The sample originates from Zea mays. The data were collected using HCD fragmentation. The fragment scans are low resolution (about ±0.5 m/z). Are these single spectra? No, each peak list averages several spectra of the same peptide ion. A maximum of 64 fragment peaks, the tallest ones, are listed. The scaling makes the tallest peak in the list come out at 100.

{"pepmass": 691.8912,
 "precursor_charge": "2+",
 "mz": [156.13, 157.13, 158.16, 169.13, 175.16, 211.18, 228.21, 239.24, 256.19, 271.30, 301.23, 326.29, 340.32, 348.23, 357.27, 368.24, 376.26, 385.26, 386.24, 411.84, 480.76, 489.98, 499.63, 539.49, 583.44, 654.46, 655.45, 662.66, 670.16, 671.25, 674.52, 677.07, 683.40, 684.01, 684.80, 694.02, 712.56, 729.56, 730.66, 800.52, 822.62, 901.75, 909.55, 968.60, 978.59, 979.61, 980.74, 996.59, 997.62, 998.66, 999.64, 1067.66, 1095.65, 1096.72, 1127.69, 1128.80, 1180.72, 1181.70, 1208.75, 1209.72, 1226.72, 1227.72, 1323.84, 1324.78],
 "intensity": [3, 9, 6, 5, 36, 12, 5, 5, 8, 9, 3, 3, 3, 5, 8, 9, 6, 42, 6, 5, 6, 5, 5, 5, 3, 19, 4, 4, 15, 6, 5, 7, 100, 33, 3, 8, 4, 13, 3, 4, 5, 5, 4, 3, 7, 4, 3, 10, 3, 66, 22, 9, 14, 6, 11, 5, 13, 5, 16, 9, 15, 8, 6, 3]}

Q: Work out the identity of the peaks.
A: 998.66 -> y10, 385.26 -> b3, 175.16 -> y1, 999.64 -> y10 iso1, 654.46 -> b6, 1208.75 -> b12, 1226.72 -> y12, 1095.65 -> b11, 729.56 -> y7, 1180.72 -> a12, 1127.69 -> y11, 996.59 -> b10, 157.13 -> y1-H2O, 1067.66 -> a11, 368.24 -> b3-NH3, 271.30 -> y2-NH3, 256.19 -> b2, 1227.72 -> y12 iso1, 357.27 -> a3, 978.59 -> b10-H2O, 386.24 -> b3 iso1, 1096.72 -> b11 iso1, 239.24 -> b2-NH3, 1128.80 -> y11 iso1, 822.62 -> b8, 228.21 -> a2, 800.52 -> y8, 712.56 -> y7-NH3, 909.55 -> b9, 655.45 -> b6 iso1, 583.44 -> b5, 997.62 -> b10 iso1, 730.66 -> y7 iso1, 968.60 -> a10

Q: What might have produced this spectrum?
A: RVEPTAPASSVLR
How sure: high

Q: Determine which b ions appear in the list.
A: b2, b3, b5, b6, b8, b9, b10, b11 and b12.

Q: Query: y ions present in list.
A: y1, y7, y8, y10, y11 and y12.